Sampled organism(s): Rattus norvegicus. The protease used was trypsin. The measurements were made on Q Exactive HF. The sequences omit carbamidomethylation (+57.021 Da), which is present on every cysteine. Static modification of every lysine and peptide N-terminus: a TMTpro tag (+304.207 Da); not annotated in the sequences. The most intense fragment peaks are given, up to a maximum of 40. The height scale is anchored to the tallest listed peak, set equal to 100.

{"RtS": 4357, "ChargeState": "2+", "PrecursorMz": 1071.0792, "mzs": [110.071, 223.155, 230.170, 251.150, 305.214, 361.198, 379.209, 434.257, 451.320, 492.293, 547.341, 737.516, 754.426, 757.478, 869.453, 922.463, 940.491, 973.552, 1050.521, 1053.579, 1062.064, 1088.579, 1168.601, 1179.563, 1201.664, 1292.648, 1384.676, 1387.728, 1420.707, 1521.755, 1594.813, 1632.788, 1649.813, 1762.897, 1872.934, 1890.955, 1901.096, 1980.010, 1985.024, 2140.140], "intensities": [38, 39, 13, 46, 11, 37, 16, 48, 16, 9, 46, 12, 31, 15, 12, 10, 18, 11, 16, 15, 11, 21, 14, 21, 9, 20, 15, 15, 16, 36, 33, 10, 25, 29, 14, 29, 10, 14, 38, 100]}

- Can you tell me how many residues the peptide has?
  Peptide length = 14 residues.

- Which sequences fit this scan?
  * ELPITN[Deamidated]DIADSSEK (98%)

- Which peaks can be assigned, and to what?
    434.257 b1
  547.341 b2
  1594.813 y12
  754.426 y4
  1088.579 b7
  940.491 y6
  451.320 y1
  1384.676 y10
  1053.579 y7
  757.478 b4
  1387.728 b10
  1168.601 y8
  869.453 y5
  305.214 cleaved tag
  1062.064 prec-H2O^2
  973.552 b6
  1201.664 b8

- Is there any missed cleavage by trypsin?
  Zero missed sites.